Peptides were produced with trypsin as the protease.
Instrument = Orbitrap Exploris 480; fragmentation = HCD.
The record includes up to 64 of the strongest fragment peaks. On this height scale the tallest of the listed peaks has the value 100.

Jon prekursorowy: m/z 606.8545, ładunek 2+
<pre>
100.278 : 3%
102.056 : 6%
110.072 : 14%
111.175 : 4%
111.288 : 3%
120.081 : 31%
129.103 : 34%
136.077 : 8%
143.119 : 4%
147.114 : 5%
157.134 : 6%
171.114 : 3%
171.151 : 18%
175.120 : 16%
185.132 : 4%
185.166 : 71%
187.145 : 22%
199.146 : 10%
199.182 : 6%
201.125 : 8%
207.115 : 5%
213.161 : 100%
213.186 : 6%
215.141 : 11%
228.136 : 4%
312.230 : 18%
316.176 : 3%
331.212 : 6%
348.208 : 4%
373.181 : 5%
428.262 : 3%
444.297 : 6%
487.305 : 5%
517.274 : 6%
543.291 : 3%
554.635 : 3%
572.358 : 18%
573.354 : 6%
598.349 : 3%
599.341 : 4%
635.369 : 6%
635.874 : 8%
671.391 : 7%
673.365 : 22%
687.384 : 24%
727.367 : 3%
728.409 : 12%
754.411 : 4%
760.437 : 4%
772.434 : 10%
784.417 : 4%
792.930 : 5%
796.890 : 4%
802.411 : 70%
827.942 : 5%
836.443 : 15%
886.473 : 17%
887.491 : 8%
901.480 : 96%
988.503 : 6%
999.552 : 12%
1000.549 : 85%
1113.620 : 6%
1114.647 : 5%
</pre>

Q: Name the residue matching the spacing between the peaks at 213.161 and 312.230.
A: Between the peaks lies a gap of 99.069, matching valine (V), for which the residue mass is 99.068.

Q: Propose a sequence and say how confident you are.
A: VLVVDDQLGVR
Confidence in the match: 0.99

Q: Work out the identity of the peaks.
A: 175.120 is y1, 331.212 is y3, 444.297 is y4, 572.358 is y5, 687.384 is y6, 802.411 is y7, 901.480 is y8, 1000.549 is y9, 213.161 is b2, 312.230 is b3, 185.166 is a2, 143.119 is internal LG-CO, 171.114 is internal LG, 171.151 is internal VV-CO, 199.146 is internal VV